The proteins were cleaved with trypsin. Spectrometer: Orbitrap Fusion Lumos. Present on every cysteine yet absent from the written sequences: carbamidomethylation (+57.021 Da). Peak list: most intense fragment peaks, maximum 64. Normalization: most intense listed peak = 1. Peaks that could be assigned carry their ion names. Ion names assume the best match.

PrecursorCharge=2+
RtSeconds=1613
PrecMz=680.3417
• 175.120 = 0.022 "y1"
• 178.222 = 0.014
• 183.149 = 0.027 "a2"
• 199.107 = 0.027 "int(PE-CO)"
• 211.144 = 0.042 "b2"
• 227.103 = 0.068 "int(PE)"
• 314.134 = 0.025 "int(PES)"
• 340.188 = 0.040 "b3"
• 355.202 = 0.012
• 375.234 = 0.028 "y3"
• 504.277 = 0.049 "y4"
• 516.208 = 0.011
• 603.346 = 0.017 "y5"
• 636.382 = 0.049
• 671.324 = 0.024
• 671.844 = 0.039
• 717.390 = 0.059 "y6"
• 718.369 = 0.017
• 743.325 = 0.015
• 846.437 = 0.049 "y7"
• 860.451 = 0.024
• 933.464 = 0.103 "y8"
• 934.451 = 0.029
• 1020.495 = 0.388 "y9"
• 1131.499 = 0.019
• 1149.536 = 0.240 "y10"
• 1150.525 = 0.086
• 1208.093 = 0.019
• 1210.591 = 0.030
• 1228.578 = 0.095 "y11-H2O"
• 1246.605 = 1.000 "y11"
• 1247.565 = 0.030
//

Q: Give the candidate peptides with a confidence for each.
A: LPESSENVESIR, firm

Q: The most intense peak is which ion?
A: The ion y11 accounts for m/z 1246.605: the last 11 residues (PESSENVESIR), charge 1+.

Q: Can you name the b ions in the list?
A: b2 and b3.

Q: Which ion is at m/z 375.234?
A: The m/z 375.234 peak is y3, meaning the last 3 residues (SIR), charge 1+.

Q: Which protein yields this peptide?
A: Protein phosphatase 1 regulatory subunit 12B (Mbs, M9NEB2), residues 794 to 805; it is shared, with other genes numbering 1.